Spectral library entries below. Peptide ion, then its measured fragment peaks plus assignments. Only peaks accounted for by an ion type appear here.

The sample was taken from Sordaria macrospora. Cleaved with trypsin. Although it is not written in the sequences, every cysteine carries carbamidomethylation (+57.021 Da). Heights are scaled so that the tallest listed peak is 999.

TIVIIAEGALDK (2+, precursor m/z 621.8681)
> 187.144: 999 a2
> 215.139: 686 b2
> 816.449: 488 y8
> 1028.599: 411 y10
> 703.359: 380 y7
> 929.528: 370 y9
> 314.207: 350 b3
> 86.096: 310 imm L/I
> 503.282: 175 y5
> 185.165: 158 int(IV-CO)
> 129.102: 143 y1-H2O
> 632.325: 137 y6
> 213.160: 120 int(IV)
> 147.112: 76 y1
> 427.292: 73 b4
> 375.222: 73 y3
> 101.071: 50 int(GA-CO)
> 446.261: 48 y4
> 262.140: 45 y2
> 102.056: 41 imm E
> 129.066: 41 int(GA)
> 130.086: 40 y1-NH3
> 329.148: 32 int(AEGA)
Probability correct: 99%